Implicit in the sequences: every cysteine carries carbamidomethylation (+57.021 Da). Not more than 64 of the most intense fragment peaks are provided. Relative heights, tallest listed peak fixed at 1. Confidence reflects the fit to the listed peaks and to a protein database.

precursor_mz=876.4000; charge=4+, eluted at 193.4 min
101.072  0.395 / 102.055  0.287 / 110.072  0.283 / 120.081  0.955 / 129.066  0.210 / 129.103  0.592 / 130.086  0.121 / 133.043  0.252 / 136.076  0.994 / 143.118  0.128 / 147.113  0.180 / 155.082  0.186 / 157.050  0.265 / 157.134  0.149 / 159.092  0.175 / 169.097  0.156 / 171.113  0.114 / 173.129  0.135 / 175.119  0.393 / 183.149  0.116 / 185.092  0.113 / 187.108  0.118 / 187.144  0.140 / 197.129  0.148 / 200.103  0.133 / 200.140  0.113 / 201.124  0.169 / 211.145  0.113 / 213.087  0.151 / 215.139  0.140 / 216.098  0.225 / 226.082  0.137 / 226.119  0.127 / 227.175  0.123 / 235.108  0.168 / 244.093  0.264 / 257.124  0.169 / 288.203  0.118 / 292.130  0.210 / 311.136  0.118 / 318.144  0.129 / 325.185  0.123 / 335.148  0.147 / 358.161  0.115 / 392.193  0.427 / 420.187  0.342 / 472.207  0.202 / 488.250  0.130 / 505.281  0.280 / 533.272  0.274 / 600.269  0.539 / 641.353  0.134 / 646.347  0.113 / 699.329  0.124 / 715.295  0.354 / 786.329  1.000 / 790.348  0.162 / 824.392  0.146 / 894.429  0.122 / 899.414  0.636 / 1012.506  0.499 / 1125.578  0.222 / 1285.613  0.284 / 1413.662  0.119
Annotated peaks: 175.119 = y1, 335.148 = y2, 472.207 = y3, 600.269 = y4, 715.295 = y5, 786.329 = y6, 899.414 = y7, 1012.506 = y8, 1125.578 = y9, 1285.613 = y10, 1413.662 = y11, 824.392 = y13 2+, 129.066 = b2, 200.103 = b3, 257.124 = b4, 420.187 = b5, 533.272 = b6, 646.347 = b7, 101.072 = a2, 392.193 = a5, 216.098 = int NT, 226.082 = int NE-H2O, 227.175 = int IL, 235.108 = int AY, 244.093 = int NE, 292.130 = int YQ, 358.161 = int LED, 102.055 = Imm-E, 110.072 = Imm-H, 120.081 = Imm-F, 133.043 = Imm-C(cam), 136.076 = Imm-Y
Peptide: AGAGYILEDFNEAQCNTAYQCLLIADQHCR selected as M+1
Reliability: 90%
Modified residues: only the fixed ones; Elemental formula: C148H225N43O50S3; Calculated monoisotopic mass: 3500.5548 Da; Matched intensity: 68%; Protein: TP53-binding protein 1 (TP53BP1, Q12888); Protein positions: 1782-1811; Organism: Homo sapiens; Precursor neutral mass: 3501.571 Da (M+1 peak); Residues whose order the peaks leave open: A1-G2, E8-T17, A18-Y19

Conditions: In terms of species, the sample is from Homo sapiens. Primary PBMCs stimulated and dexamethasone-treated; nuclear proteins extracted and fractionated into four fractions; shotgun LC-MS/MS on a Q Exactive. Recorded for this sample: material: peripheral blood mononuclear cells; treatment: inflammatory stimulation plus dexamethasone; extract: nuclear proteins; method: Q Exactive LC-MS/MS. The enzyme used for digestion was trypsin. Fragmentation was done with HCD.